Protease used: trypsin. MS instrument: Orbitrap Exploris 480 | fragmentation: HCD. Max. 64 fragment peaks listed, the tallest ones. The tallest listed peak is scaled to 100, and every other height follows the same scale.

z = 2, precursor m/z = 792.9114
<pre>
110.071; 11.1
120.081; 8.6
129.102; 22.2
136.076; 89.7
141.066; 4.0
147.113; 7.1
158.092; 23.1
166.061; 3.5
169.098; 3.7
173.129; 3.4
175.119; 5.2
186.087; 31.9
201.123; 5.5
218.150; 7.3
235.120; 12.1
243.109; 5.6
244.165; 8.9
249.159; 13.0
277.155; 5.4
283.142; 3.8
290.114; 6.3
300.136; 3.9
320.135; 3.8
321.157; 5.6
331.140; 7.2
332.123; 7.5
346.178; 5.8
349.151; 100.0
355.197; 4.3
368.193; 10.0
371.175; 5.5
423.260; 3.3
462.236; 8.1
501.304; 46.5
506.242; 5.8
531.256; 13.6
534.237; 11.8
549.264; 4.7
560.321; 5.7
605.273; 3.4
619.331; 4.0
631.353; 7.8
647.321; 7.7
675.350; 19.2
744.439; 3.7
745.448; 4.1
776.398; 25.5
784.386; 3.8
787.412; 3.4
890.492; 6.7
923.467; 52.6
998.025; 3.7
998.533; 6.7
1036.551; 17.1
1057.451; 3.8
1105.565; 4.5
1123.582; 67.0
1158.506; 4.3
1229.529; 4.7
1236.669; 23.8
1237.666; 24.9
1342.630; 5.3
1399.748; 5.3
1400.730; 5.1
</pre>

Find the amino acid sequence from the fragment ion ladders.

For the precursor at m/z 792.9114 in charge state 2+, the neutral mass is 1583.808 Da.

Reading the y ions from the C-terminus, with water plus a proton (19.018) as the start:
y1 147.113: +128.095 = K
y2 218.150: +71.037 = A
y 501.304: +283.154 = a gap, not read here
y 675.350: +174.046 = a gap that could be A + C, or S + S
y 776.398: +101.048 = T
y 923.467: +147.069 = F
y 1036.551: +113.084 = L/I
y 1123.582: +87.031 = S
y 1236.669: +113.087 = L/I
Delta (MH+ - last y): 348.15 = a gap, not read here

b series, read from the N-terminus, starting from a proton (1.007):
b2 186.087: +185.080 = a gap that could be A + N, or G + Q
b3 349.151: +163.064 = Y
b4 462.236: +113.085 = L/I
b5 549.264: +87.028 = S

So far the sequence reads [185.080]YLSLFT[174.046][283.154]AK, with masses in place of the unread parts. L = Leu or Ile.

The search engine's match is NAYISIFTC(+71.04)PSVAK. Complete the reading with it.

185.080 = NA (calculated 185.080)
174.046 = C(+71.04) (calculated 174.046)
283.154 = PSV (calculated 283.153)
The whole peptide comes to 1583.802 Da, against 1583.808 measured.

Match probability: 90%
Assignments: 147.11 (y1), 218.15 (y2), 501.30 (y5), 675.35 (y6), 776.40 (y7), 923.47 (y8), 1036.55 (y9), 1123.58 (y10), 1236.67 (y11), 186.09 (b2), 349.15 (b3), 462.24 (b4), 549.26 (b5), 129.10 (y1-18), 201.12 (y2-17), 1105.57 (y10-18), 331.14 (b3-18), 332.12 (b3-17), 531.26 (b5-18), 158.09 (a2), 321.16 (a3), 249.16 (YI-28 internal), 277.16 (YI internal), 355.20 (PSVA internal), 120.08 (imm(F)), 136.08 (imm(Y)), 1237.67 (y11 13C)